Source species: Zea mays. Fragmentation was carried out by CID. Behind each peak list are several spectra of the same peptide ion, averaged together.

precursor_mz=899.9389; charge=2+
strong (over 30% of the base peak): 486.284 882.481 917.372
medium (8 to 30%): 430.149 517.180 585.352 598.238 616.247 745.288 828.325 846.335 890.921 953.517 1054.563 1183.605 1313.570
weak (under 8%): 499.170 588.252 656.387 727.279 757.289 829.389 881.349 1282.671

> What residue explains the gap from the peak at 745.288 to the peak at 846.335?
Gap: 101.047 | Match: threonine (T) | Residue mass: 101.048

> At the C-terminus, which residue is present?
K = lysine.

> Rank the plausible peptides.
#1 AADGDSVETAPEAVPIEK: secure, 99%

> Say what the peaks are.
  486.284 y_4
  882.481 y_8
  917.372 b_10
  745.288 b_8
  616.247 b_7
  953.517 y_9
  1183.605 y_11
  1054.563 y_10
  846.335 b_9
  598.238 b_7-18
  1313.570 b_14
  890.921 precursor-18^2
  517.180 b_6
  430.149 b_5
  585.352 y_5
  828.325 b_9-18
  588.252 a_7
  727.279 b_8-18
  656.387 y_6
  499.170 b_6-18
  1282.671 y_12

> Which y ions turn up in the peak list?
y4, y5, y6, y8, y9, y10, y11 and y12.

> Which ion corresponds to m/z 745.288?
m/z 745.288 is due to b_8, that is, the first 8 residues (AADGDSVE), charge 1+.